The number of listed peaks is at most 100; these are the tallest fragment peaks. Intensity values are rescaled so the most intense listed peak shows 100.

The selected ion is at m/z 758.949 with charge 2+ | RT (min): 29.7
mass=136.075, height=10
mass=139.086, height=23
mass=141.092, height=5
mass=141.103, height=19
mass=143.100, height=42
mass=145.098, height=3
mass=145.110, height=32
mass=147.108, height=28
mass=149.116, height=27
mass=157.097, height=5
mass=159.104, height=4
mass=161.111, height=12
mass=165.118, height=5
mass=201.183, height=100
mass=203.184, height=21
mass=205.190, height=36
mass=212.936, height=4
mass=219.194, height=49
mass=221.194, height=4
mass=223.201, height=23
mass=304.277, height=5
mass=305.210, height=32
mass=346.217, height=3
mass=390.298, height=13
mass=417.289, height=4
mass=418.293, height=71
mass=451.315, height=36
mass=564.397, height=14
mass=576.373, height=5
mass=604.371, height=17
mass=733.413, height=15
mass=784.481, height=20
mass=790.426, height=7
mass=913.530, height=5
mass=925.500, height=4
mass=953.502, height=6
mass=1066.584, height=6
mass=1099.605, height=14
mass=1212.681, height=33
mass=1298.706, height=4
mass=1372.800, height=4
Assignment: [+304.2054]-LWEGYLK[+304.2054] (near certain, 99%)
Chemical formula: C59[13C]14H113N15[15N]2O17
Matched intensity: 36%
Cleavages seen: 6 of 6
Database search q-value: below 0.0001
Ions assigned: [(136.075, "immonium Y"), (305.210, "cleaved tag"), (390.298, "a1"), (418.293, "b1"), (451.315, "y1"), (564.397, "y2"), (576.373, "a2"), (604.371, "b2"), (733.413, "b3"), (784.481, "y4"), (790.426, "b4"), (913.530, "y5"), (925.500, "a5"), (953.502, "b5"), (1066.584, "b6"), (1099.605, "y6")]

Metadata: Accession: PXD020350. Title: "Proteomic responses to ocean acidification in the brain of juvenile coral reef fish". The sample derives from Acanthochromis polyacanthus. Sample details: material: whole brain; time: juvenile, 5 weeks old; extract: protein, tryptic peptides, SCX fractionated; mixed channels: control and elevated CO2 (short-term, long-term, inter-generational) for sensitive and tolerant parental phenotypes. Cleavage enzyme: trypsin. Recorded on Q Exactive HF.